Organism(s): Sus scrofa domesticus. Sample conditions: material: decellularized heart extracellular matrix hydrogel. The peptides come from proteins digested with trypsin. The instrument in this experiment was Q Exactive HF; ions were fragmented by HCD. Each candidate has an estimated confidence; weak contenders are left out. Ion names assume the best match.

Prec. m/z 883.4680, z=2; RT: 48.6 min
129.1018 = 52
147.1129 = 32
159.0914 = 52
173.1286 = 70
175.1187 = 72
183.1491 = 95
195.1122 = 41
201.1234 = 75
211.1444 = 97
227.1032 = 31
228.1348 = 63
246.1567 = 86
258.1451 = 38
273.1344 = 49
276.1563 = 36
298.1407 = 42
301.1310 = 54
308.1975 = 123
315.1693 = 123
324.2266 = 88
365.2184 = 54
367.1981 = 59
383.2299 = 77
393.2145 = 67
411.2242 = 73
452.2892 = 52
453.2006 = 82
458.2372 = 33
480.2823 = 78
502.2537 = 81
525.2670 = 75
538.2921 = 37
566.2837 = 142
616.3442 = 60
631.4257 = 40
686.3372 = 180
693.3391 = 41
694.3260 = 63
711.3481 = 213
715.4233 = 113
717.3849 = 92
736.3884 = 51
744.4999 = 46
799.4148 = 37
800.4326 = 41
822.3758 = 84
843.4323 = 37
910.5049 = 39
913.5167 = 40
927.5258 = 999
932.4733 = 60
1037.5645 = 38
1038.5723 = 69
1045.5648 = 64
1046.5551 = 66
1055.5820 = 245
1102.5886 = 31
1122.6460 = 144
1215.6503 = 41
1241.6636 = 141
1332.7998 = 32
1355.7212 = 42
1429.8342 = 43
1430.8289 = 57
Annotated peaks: y1 (175.12), y2 (246.16), y5 (616.34), y6 (717.38), y8 (927.53), y9 (1055.58), y10 (1241.66), y11 (1355.72), b3 (298.14), b4 (411.22), b5 (525.27), b6 (711.35), y8-NH3 (910.50), y9-H2O (1037.56), y9-NH3 (1038.57), b4-H2O (393.21), b6-H2O (693.34), b6-NH3 (694.33), b7-NH3 (822.38), a4 (383.23), int SL-CO (173.13), int PL-CO (183.15), int SL (201.12), int PL (211.14), int LN (228.13), int NW-CO (273.13), int NW (301.13), int SLN (315.17), immonium W (159.09)
Hits:
1. [Gln->pyro-Glu]-QVSLNWQPLTLQEAR - 99%
PTMs: cyclisation to pyroglutamate on the N-terminus
Monoisotopic mass: 1764.9159 Da
Precursor error: +3.1 ppm
Intensity explained: 60%
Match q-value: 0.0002
Residues whose order the peaks leave open: Q1-S3, P8-L9, L11-E13
Further peaks fit a co-eluting peptide: AVPPEEIPPTAIPPIPLLLPSPEEK, 3+, precursor 882.17. Ions: y1 (147.11), y2 (276.16), b4 (365.22), y4 (502.25), y6 (686.34), b7 (736.39), y7 (799.41), y10 (1122.65), y13 (1429.83)